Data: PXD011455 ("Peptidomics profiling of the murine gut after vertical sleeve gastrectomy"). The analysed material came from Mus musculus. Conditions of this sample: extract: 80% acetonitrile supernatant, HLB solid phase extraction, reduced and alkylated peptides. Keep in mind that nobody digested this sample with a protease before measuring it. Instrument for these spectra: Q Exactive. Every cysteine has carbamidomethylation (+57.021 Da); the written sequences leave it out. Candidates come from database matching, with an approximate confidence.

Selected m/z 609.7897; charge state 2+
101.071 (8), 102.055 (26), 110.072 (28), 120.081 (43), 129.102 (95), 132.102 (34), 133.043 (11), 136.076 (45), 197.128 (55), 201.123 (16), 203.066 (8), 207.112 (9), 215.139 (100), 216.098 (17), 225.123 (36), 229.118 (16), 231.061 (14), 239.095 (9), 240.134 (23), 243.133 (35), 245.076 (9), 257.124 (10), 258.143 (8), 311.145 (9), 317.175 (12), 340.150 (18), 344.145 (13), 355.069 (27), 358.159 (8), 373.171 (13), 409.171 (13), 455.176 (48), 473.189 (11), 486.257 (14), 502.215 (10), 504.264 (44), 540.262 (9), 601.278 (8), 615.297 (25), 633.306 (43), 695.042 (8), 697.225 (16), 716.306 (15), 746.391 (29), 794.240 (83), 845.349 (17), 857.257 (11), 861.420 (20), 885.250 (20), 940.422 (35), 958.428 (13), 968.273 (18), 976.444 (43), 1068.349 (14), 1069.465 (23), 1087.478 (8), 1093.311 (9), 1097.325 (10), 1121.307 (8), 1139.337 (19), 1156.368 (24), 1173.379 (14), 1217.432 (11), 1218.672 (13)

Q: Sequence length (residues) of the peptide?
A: 10 residues long.

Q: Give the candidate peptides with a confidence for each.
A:
* ELDDLEKDEL (prob. 99%)

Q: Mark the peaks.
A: a2 215.139, b4-18 455.176, y4 504.264, y8 976.444, y5 633.306, b2-18 225.123, b2 243.133, b8-18 940.422, y1 132.102, y6 746.391, a1 102.055, y5-18 615.297, internal-EK-18 240.134, b9-18 1069.465, y7 861.420, b3-18 340.150, internal-LD-28 201.123, internal-LD 229.118, y4-18 486.257, internal-DD 231.061, internal-EKD 373.171, b8 958.428, internal-LDD 344.145, b4 473.189, internal-EKDE 502.215, internal-DE 245.076, b9 1087.478, b3 358.159, internal-EK 258.143, internal-DD-28 203.066, p-17^2 601.278